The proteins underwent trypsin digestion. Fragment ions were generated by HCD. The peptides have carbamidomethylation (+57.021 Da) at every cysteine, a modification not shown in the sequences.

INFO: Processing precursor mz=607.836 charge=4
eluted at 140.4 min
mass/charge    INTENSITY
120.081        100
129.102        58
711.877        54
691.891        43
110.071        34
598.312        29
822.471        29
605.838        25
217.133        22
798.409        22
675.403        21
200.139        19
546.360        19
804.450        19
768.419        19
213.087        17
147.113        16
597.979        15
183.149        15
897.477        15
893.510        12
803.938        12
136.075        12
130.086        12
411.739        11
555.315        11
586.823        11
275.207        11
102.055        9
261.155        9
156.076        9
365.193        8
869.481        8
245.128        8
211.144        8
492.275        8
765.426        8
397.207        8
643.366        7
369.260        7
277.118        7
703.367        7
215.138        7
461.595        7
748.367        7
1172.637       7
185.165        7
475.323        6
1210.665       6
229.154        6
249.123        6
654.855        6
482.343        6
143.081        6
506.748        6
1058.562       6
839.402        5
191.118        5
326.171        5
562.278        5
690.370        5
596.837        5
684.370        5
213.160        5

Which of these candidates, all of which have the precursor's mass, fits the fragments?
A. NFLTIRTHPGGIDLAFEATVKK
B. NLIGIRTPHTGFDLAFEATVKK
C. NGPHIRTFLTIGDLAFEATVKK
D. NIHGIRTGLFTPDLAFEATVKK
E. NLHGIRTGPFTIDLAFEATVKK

D
b and y ions that find a matching peak: 12 for A, 11 for B, 11 for C, 16 for D and 13 for E.

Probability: 99%
Fragment assignments: 147.113 is y1; 275.207 is y2; 475.323 is y4; 546.360 is y5; 675.403 is y6; 822.471 is y7; 411.739 is y7++; 893.510 is y8; 869.481 is y16++; 365.193 is b3; 555.315 is b10++; 1210.665 is b11; 605.838 is b11++; 711.877 is b13++; 768.419 is b14++; 803.938 is b15++; 129.102 is y1-H2O; 130.086 is y1-NH3; 596.837 is b11-H2O++; 703.367 is b13-NH3++; 200.139 is a2; 213.087 is internal PD; 249.123 is internal FT; 277.118 is internal FE; 326.171 is internal PDL; 397.207 is internal PDLA; 102.055 is imm. E; 110.071 is imm. H; 120.081 is imm. F